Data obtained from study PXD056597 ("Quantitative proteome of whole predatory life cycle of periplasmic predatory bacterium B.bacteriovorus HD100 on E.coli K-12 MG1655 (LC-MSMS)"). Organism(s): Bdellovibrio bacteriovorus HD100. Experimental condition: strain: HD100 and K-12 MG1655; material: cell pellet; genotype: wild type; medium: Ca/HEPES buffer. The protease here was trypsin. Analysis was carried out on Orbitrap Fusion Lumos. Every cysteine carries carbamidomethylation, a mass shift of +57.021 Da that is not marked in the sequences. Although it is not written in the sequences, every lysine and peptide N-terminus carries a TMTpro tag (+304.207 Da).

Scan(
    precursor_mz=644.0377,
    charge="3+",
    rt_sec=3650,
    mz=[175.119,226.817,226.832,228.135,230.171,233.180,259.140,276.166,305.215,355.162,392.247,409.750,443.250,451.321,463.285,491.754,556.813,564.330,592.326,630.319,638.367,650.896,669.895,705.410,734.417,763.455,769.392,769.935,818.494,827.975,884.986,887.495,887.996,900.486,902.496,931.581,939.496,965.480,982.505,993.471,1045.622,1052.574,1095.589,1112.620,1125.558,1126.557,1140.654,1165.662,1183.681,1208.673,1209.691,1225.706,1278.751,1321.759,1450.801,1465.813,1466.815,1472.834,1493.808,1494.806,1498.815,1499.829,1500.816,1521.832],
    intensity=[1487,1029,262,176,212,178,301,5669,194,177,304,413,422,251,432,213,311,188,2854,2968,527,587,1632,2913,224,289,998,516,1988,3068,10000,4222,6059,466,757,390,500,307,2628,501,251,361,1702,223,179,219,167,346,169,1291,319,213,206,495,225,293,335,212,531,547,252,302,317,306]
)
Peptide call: SAEILINVRPQETR
Reliability: 0.99
Molecular formula: C77[13C]7H145N23[15N]2O26; Monoisotopic mass: 1929.0968 Da; Bond coverage: 11 of 13; Source protein: Ribonuclease G (cafA, Q6MGS1); Taxon: Bdellovibrio bacteriovorus; Observed mass: 1929.091 Da; Residues whose order the peaks leave open: V8-R9, P10-Q11
Ion assignments: 175.119: y1; 228.135: int. IN; 259.140: y2-NH3; 276.166: y2; 305.215: cleaved tag; 355.162: int. PQE; 392.247: b1; 443.250: y7^2; 463.285: b2; 491.754: y8-NH3^2; 556.813: y9^2; 564.330: a3; 592.326: b3; 630.319: y5; 638.367: p-NH3^3; 650.896: b9^2; 669.895: y11^2; 705.410: b4; 734.417: y12^2; 763.455: b11^2; 769.392: y6-NH3; 769.935: y13^2; 818.494: b5; 827.975: b12^2; 931.581: b6; 982.505: y8-NH3; 1045.622: b7; 1095.589: y9-NH3; 1112.620: y9; 1208.673: y10-NH3; 1225.706: y10; 1321.759: y11-NH3; 1450.801: y12-NH3; 1521.832: y13-NH3